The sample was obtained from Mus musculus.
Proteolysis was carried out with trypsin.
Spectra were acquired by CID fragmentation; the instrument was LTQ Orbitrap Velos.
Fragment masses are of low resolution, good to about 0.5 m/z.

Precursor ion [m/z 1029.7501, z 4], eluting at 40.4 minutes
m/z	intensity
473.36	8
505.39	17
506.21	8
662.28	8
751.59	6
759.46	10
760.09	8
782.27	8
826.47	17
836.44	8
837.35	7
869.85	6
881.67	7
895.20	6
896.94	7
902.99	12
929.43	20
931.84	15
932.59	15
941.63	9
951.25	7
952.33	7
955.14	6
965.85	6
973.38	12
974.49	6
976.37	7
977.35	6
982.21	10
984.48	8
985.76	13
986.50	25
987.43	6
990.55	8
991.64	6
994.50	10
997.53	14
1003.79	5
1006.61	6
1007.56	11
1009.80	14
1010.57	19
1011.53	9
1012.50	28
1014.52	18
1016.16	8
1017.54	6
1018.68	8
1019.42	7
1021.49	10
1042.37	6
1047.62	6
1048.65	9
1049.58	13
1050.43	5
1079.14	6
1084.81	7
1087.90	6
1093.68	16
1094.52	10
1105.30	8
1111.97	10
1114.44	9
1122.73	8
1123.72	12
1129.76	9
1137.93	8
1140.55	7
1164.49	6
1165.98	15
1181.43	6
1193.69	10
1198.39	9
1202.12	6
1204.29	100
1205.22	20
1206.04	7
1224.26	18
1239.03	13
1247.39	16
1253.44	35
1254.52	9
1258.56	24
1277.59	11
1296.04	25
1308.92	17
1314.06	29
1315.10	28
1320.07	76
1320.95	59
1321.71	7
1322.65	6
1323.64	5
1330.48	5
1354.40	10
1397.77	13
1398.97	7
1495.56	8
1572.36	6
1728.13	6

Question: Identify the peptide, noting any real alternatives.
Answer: (tmt)-NTGASSGATSEESTEAEFCRIDK(tmt)PLCHSEDEK(tmt), 90%

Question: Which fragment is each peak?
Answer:
505.39 → y2
836.44 → y5
973.38 → y6
974.49 → y6 isotope
976.37 → b9
984.48 → b18-H2O^2+
1014.52 → y13^2+ or b25^3+
1018.68 → y22^3+
1048.65 → b26^3+
1204.29 → y16^2+
1258.56 → y31^3+
1572.36 → b26^2+